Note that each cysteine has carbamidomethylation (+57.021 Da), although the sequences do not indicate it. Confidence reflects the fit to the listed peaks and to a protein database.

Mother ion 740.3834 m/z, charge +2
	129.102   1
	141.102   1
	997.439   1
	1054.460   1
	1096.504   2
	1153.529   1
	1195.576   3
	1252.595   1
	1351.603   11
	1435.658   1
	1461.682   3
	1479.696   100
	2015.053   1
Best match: no confident match
Observed mass: 1478.752 Da

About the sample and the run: The sample was obtained from Mus musculus. The sample: material: CD4+ effector T cells; extract: Strep-Tactin affinity purification of PD-1 complexes. Peptides were produced with trypsin as the protease. The instrument was Orbitrap Fusion Lumos. Charge deconvolution was applied to those fragments whose charge was readable.